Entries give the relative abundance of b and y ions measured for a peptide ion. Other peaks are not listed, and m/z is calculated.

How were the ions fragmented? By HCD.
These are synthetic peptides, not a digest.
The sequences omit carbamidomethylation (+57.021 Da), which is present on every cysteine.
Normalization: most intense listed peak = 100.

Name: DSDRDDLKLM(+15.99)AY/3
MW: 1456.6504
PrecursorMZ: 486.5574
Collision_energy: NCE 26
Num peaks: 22
182.081 74 y1
203.066 8 b2
253.118 16 y2
295.114 1 b5++
352.628 4 b6++
377.712 1 y6++
400.154 2 y3
473.217 2 b8++
474.194 3 b4
513.238 3 y4
529.759 11 b9++
570.790 2 y9++
589.221 5 b5
603.277 44 b10++
628.303 30 y10++
638.796 100 b11++
641.333 12 y5
671.819 15 y11++
704.248 37 b6
754.417 3 y6
817.332 36 b7
945.427 5 b8

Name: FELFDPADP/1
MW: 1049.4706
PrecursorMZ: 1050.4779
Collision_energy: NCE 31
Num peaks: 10
116.071 5 y1
231.098 39 y2
277.118 100 b2
302.135 7 y3
390.202 51 b3
399.187 53 y4
514.214 9 y5
537.271 5 b4
652.298 17 b5
935.415 5 b8

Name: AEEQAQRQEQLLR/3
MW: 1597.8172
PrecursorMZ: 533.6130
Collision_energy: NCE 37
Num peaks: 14
175.119 29 y1
201.087 36 b2
288.203 8 y2
330.130 3 b3
401.287 7 y3
471.778 14 y7++
529.346 15 y4
535.807 19 y8++
571.325 52 y9++
635.355 50 y10++
658.388 8 y5
699.876 100 y11++
764.397 20 y12++
786.447 12 y6

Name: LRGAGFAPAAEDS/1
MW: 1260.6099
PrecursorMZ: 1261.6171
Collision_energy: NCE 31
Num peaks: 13
270.192 6 b2
327.214 2 b3
398.251 4 b4
455.272 3 b5
589.246 39 y6
602.341 5 b6
660.284 10 y7
673.378 12 b7
841.468 3 b9
912.505 3 b10
1041.548 15 b11
1148.533 1 y12
1156.575 100 b12

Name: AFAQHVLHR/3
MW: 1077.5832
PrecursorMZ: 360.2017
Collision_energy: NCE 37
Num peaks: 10
175.119 100 y1
219.113 13 b2
312.178 38 y2
331.198 27 y5++
425.262 92 y3
430.746 2 y7++
524.330 88 y4
661.389 52 y5
789.448 5 y6
860.485 2 y7

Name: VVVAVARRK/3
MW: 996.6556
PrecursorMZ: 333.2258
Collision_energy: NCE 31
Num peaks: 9
147.113 8 y1
199.144 13 b2
303.214 2 y2
315.214 3 y5++
350.732 15 y6++
400.267 100 y7++
449.801 53 y8++
629.421 1 y5
700.458 3 y6

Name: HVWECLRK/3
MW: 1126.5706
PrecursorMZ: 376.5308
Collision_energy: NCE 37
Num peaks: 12
147.113 19 y1
208.653 2 y3++
237.135 100 b2
288.668 5 y4++
303.214 28 y2
413.189 7 b6++
416.298 42 y3
423.214 19 b3
552.257 9 b4
576.329 51 y4
705.371 37 y5
891.451 12 y6